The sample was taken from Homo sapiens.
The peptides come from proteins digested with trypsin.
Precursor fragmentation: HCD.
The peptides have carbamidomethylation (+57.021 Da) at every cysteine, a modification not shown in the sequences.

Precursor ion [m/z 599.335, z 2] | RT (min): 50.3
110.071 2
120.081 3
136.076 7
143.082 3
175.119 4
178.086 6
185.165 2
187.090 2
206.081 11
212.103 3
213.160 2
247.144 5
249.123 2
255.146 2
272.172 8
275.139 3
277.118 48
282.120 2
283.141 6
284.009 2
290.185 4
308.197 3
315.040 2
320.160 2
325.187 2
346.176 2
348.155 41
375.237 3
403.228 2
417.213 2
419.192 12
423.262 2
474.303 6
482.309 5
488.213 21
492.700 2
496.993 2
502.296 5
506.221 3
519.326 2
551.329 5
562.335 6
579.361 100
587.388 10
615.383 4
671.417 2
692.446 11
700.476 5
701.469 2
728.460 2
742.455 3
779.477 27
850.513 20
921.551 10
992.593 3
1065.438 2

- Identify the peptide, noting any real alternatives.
  [+42.0106]-YAAASLPPLPR
Chance of being right: 99%
Also possible: nothing close

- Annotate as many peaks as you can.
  {"136.08": "imm(Y)", "143.08": "int(AA)", "175.12": "y1", "178.09": "a1", "206.08": "b1", "249.12": "a2", "255.15": "y2-17", "272.17": "y2", "277.12": "b2", "290.19": "y5^2", "308.20": "int(LPP)", "320.16": "a3", "348.16": "b3", "419.19": "b4", "482.31": "y4", "488.21": "b5-18", "506.22": "b5", "562.34": "y5-17", "579.36": "y5", "692.45": "y6", "779.48": "y7", "850.51": "y8", "921.55": "y9", "992.59": "y10"}

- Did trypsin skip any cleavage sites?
  No missed cleavages.